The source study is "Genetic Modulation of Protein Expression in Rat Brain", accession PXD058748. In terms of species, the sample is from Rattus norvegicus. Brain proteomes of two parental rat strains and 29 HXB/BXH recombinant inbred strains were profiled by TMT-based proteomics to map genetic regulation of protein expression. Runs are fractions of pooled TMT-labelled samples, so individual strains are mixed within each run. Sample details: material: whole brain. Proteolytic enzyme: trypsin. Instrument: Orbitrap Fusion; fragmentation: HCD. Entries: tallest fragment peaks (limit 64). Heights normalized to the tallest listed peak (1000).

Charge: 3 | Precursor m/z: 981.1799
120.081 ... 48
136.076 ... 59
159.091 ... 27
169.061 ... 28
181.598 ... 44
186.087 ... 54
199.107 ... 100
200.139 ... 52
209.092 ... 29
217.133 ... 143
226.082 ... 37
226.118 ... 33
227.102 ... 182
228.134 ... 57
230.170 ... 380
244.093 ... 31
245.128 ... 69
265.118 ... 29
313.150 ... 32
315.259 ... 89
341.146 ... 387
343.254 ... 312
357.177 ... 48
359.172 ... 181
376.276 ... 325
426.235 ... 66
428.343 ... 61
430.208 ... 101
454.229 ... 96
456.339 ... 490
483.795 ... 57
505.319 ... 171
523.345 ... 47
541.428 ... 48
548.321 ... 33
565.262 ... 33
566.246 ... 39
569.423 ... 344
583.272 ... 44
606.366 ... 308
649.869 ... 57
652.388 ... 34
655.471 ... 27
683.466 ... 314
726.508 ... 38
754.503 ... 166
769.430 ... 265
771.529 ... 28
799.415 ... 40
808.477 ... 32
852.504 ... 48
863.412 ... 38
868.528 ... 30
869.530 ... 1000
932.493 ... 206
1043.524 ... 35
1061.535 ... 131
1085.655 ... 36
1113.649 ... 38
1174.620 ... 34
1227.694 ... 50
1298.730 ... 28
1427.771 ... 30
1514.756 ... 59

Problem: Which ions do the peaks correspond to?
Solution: 376.276 (y1); 505.319 (y2); 606.366 (y3); 769.430 (y4); 932.493 (y5); 1061.535 (y6); 1174.620 (y7); 1514.756 (y10); 343.254 (b1); 456.339 (b2); 569.423 (b3); 683.466 (b4); 754.503 (b5); 869.530 (b6); 1113.649 (b8); 1227.694 (b9); 1298.730 (b10); 1427.771 (b11); 1043.524 (y6-H2O); 852.504 (b6-NH3); 315.259 (a1); 428.343 (a2); 541.428 (a3); 655.471 (a4); 726.508 (a5); 1085.655 (a8); 186.087 (internal NA); 199.107 (internal EP-CO); 200.139 (internal IN-CO); 209.092 (internal EP-H2O); 217.133 (internal PF-CO); 226.082 (internal EN-H2O); 227.102 (internal EP); 228.134 (internal IN); 244.093 (internal EN); 245.128 (internal PF); 265.118 (internal YT); 341.146 (internal PEN); 357.177 (internal ENL); 359.172 (internal PFN); 430.208 (internal PFNA); 454.229 (internal PENL); 583.272 (internal PENLE); 120.081 (imm F); 136.076 (imm Y); 230.170 (whole tag)

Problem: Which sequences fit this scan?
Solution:
1) [+229.1629]-LLINADPFNAEPENLEYYTEK[+229.1629], probability 99%